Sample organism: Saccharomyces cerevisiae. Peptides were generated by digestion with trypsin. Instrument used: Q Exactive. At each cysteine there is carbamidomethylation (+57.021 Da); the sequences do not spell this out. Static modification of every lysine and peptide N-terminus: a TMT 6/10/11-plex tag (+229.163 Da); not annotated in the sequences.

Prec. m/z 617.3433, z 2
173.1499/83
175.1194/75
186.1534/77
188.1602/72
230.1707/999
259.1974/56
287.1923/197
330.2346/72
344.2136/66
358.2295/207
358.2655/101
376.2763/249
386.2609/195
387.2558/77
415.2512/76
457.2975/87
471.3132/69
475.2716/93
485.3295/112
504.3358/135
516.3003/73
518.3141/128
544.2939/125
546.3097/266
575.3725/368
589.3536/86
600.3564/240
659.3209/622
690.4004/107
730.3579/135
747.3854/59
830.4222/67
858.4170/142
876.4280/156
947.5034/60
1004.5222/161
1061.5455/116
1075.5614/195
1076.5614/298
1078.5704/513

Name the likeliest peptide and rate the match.
GGAEDAQK [secure, 99%]

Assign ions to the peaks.
cleaved tag (230.1707) | b5 (659.3209) | y3 (575.3725) | y1 (376.2763) | b1 (287.1923) | b7 (858.4170) | y2 (504.3358) | b6 (730.3579) | b4 (544.2939) | y4 (690.4004) | y1-H2O (358.2655) | a3 (387.2558) | b3 (415.2512) | a4 (516.3003) | a7 (830.4222) | b2 (344.2136) | y7 (947.5034) | a1 (259.1974)

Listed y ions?
y1, y2, y3, y4 and y7.